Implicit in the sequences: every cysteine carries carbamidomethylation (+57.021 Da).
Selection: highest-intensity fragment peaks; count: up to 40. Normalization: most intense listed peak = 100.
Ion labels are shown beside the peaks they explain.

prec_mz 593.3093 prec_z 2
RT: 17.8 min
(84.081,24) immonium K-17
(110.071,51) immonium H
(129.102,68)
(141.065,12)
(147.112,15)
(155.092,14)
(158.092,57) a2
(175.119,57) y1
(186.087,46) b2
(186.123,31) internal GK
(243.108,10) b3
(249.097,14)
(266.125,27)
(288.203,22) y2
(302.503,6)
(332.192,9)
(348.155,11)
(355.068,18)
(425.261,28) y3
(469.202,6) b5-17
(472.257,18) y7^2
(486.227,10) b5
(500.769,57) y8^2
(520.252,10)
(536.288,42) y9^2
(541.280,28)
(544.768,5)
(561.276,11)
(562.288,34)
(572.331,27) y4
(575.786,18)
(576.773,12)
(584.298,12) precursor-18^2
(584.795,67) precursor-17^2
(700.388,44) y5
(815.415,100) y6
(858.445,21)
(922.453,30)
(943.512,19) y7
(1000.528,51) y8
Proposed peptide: NAGKDQFHIR
Reliability: 0.99
Mass error: -0.8 ppm | Matched intensity: 68% | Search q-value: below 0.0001 | Protein's organism: Nasonia vitripennis | Observed mass: 1184.604 Da

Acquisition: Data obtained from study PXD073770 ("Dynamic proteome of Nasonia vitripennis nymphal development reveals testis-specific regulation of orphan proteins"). Taxonomy: Nasonia vitripennis. Protease used: trypsin. Acquired on Q Exactive HF.